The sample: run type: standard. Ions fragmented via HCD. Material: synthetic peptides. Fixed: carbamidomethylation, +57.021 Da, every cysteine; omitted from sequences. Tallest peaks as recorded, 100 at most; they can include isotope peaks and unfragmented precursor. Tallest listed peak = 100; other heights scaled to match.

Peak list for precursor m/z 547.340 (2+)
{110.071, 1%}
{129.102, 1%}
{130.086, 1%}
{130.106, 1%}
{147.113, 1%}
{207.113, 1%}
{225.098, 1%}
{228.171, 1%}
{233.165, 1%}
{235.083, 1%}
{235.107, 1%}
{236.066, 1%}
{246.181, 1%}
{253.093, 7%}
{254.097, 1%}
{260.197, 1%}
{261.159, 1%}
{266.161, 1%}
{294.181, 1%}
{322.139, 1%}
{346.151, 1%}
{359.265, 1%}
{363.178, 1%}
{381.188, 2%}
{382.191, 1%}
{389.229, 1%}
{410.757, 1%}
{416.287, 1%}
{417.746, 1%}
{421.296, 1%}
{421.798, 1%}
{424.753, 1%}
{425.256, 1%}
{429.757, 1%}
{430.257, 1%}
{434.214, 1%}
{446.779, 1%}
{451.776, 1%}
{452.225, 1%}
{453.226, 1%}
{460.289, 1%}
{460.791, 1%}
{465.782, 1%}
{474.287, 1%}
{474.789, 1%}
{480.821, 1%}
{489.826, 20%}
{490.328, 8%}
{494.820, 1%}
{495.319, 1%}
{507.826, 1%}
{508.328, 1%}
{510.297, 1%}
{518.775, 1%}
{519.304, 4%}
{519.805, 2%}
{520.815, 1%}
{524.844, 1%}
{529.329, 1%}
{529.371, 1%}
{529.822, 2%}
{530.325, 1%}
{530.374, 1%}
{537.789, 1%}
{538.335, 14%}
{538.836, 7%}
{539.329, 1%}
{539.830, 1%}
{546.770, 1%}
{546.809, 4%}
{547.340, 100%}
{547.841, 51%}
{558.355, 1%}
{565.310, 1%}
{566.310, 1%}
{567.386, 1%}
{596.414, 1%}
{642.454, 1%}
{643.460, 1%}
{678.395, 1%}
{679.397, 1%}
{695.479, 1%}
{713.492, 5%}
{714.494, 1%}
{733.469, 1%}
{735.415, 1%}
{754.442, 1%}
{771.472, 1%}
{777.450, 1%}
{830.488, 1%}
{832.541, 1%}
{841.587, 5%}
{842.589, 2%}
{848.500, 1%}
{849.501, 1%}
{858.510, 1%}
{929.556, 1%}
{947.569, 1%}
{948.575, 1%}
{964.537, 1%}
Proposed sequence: DHKALLGLVK
Confidence: 99%
PTMs: none
Matched intensity: 92%
Precursor neutral mass: 1092.665 Da
Residues whose order the peaks leave open: none
Assignments: 547.34 (prec²⁺), 547.84 (prec²⁺ M+1), 489.83 (y9²⁺), 538.34 (prec-H2O²⁺), 490.33 (y9²⁺ M+1), 538.84 (prec-H2O²⁺ M+1), 253.09 (b2), 841.59 (y8), 713.49 (y7), 842.59 (y8 M+1), 381.19 (b3), 147.11 (y1), 714.49 (y7 M+1), 129.10 (y1-H2O), 947.57 (b9), 642.45 (y6), 848.50 (b8), 246.18 (y2), 452.23 (b4), 474.29 (b9²⁺), 529.37 (y5), 416.29 (y4), 363.18 (b3-H2O), 225.10 (a2), 424.75 (b8²⁺), 948.58 (b9 M+1), 565.31 (b5), 678.40 (b6), 266.16 (int. HK), 254.10 (b2 M+1), 849.50 (b8 M+1), 130.09 (y1-NH3), 421.30 (y8²⁺), 643.46 (y6 M+1), 474.79 (b9²⁺ M+1), 235.08 (b2-H2O), 735.42 (b7), 425.26 (b8²⁺ M+1), 679.40 (b6 M+1), 434.21 (b4-H2O), 110.07 (imm H), 382.19 (b3 M+1), 530.37 (y5 M+1), 359.27 (y3), 929.56 (b9-H2O), 830.49 (b8-H2O), 421.80 (y8²⁺ M+1), 130.11 (y1-H2O M+1), 453.23 (b4 M+1), 566.31 (b5 M+1), 228.17 (y2-H2O)